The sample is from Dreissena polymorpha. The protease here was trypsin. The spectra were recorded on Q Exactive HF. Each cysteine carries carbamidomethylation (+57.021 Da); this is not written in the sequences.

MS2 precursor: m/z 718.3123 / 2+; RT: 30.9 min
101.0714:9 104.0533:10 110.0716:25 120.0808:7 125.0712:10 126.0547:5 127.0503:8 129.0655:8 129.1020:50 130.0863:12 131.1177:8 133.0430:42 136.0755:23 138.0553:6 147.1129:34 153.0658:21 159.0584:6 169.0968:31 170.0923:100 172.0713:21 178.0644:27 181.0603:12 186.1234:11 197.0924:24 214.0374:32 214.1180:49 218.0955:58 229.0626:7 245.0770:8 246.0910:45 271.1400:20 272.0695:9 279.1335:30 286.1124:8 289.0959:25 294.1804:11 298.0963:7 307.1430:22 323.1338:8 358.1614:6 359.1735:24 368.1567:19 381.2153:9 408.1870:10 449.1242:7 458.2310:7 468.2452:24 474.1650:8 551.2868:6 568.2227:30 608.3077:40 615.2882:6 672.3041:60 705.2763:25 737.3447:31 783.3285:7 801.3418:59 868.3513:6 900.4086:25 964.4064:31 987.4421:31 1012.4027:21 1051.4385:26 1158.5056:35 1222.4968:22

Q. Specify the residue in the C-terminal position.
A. K (lysine).

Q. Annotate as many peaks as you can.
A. 672.30 is y6, 801.34 is y7, 129.10 is y1-H2O, 214.12 is b2, 608.31 is y6-CH4SO, 1158.51 is y11-CH4SO, 147.11 is y1, 737.34 is y7-CH4SO, 987.44 is y9-CH4SO, 964.41 is y8, 1051.44 is y9, 900.41 is y8-CH4SO, 468.25 is y4, 197.09 is b2-NH3, 136.08 is Y immonium, 1222.50 is y11, 271.14 is b3, 368.16 is b4-NH3, 130.09 is y1-NH3, 294.18 is y2, 186.12 is a2, 104.05 is M immonium, 381.22 is y3, 286.11 is internal-NGN, 120.08 is F immonium, 783.33 is y7-H2O, 615.29 is y5

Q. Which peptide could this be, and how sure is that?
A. VNGNSYEGM(ox)SSFK
Chance of being right: 0.99

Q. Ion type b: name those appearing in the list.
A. b2 and b3.

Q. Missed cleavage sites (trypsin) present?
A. No missed cleavages.